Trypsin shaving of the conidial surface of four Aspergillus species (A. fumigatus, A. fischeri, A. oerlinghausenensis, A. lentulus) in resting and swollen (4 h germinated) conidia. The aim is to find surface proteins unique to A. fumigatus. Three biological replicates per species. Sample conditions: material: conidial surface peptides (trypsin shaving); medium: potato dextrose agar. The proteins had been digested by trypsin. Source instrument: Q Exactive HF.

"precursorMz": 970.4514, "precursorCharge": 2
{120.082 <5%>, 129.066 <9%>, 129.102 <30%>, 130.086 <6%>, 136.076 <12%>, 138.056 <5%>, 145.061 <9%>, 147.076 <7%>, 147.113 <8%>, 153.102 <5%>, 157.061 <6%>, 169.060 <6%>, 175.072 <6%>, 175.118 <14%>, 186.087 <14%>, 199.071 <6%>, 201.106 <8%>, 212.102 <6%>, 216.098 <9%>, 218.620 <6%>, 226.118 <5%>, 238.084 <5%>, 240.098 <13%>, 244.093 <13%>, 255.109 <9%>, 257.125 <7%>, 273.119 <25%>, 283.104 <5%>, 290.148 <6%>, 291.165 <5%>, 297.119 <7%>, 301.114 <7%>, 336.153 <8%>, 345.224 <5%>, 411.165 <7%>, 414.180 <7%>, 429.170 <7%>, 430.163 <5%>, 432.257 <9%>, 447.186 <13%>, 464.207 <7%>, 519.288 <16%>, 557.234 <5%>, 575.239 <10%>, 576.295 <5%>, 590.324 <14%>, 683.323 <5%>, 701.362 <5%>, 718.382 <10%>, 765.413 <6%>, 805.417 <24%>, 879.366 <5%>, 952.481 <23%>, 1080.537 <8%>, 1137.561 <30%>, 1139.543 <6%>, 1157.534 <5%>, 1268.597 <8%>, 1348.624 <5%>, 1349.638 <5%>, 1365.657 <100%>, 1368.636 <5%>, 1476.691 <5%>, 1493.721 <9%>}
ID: SSSGQQPMGQFSQASSGLR
Conf.: 0.99
Chemical formula: C78H126N26O30S; Precursor error: +1.5 ppm; Order not fixed by the main ion series: S3-Q5, G17-L18
Ions assigned:
175.118,y1+
345.224,y3+
432.257,y4+
519.288,y5+
590.324,y6+
718.382,y7+
805.417,y8+
952.481,y9+
1080.537,y10+
1137.561,y11+
1268.597,y12+
1365.657,y13+
683.323,y13++
1493.721,y14+
175.072,b2+
447.186,b5+
575.239,b6+
701.362,y7-NH3+
1348.624,y13-NH3+
1476.691,y14-NH3+
157.061,b2-H2O+
244.093,b3-H2O+
301.114,b4-H2O+
429.170,b5-H2O+
430.163,b5-NH3+
557.234,b6-H2O+
147.076,a2+
145.061,int SG
186.087,int GQ
216.098,int SQ
226.118,int QP
255.109,int SGQ-H2O
257.125,int QQ
273.119,int SGQ
414.180,int QPMG
120.082,imm F
1349.638,y13-NH3+ M+1